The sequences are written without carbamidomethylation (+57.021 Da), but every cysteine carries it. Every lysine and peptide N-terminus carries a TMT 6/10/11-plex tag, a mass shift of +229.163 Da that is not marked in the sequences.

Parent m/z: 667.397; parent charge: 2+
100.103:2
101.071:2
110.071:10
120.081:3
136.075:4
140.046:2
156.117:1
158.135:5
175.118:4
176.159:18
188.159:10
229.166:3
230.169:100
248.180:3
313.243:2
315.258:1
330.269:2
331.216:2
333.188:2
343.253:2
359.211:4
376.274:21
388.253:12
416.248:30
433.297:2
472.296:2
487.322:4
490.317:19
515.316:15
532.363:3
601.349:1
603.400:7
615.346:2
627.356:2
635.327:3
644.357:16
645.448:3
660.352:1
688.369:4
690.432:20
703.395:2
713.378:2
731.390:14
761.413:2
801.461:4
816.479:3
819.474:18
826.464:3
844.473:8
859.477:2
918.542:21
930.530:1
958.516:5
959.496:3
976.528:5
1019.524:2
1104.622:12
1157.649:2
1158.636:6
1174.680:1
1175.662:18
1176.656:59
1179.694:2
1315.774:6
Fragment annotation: 376.274: y1, 490.317: y2, 603.400: y3, 690.432: y4, 819.474: y5, 918.542: y6, 416.248: b1, 515.316: b2, 644.357: b3, 731.390: b4, 844.473: b5, 958.516: b6, 801.461: y5-H2O, 713.378: b4-H2O, 826.464: b5-H2O, 388.253: a1, 487.322: a2, 703.395: a4, 816.479: a5, 230.169: cleaved tag
Likeliest peptide: WVESINK
Assignment confidence: 99%
Chemical formula: C56[13C]8H102N12[15N]2O16; Monoisotopic mass: 1332.7807 Da; Matched intensity: 59%; Residues whose order the peaks leave open: none

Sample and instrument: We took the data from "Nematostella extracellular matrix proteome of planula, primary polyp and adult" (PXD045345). organism=Nematostella vectensis. Sample details: material: decellularized mesoglea (extracellular matrix). The enzyme used for digestion was trypsin. The instrument was Q Exactive.